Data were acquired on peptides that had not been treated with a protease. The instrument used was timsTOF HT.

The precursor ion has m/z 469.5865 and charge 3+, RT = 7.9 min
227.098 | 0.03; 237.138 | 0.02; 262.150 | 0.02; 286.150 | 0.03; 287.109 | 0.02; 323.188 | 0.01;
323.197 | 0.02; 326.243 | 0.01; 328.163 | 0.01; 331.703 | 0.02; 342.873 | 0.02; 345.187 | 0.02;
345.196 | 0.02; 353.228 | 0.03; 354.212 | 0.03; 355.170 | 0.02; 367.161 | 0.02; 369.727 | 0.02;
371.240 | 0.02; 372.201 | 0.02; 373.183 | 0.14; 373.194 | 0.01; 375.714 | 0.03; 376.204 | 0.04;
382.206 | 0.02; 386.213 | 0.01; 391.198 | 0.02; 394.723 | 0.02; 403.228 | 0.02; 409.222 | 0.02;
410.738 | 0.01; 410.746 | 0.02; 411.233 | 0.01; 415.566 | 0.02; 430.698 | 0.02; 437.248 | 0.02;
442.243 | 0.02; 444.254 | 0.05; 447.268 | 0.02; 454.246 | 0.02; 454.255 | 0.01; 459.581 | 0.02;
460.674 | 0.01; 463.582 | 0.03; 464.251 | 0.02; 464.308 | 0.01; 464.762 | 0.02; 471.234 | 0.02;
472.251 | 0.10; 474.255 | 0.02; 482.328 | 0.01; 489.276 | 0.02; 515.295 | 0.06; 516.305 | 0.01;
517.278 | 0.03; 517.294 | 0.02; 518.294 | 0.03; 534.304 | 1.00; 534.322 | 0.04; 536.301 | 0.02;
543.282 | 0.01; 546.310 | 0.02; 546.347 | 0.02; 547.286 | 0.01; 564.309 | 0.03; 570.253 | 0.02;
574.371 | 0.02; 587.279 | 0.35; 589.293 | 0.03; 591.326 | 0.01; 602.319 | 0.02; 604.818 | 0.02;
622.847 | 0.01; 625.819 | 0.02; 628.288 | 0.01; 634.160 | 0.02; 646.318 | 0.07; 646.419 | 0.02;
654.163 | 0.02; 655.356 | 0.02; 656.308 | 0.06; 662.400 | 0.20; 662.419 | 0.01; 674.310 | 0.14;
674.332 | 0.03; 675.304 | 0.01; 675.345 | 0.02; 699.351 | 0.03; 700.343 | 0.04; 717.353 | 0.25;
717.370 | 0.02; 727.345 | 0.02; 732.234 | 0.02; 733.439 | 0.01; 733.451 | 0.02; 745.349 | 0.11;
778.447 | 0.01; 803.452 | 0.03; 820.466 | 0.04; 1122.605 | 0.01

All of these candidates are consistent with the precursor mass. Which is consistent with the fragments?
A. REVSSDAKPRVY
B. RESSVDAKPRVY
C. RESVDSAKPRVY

C, sequence RESVDSAKPRVY. Matched b and y ions per candidate: 11 for A, 10 for B and 14 for C.

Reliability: 0.99
What each peak is: 534.304 is y4, 587.279 is b5, 717.353 is a7, 662.400 is y5, 373.183 is b3, 674.310 is b6, 745.349 is b7, 472.251 is b4, 646.318 is a6, 444.254 is a4, 820.466 is y7, 517.278 is y4-NH3, 463.582 is precursor-H2O+++, 353.228 is internal-PRV, 286.150 is b2, 345.187 is a3, 331.703 is y5++, 355.170 is b3-H2O, 604.818 is b11-NH3++, 570.253 is b5-NH3, 625.819 is y11++, 437.248 is y3, 454.246 is b4-H2O, 727.345 is b7-H2O, 733.439 is y6, 323.188 is y5-NH3++, 410.738 is y7++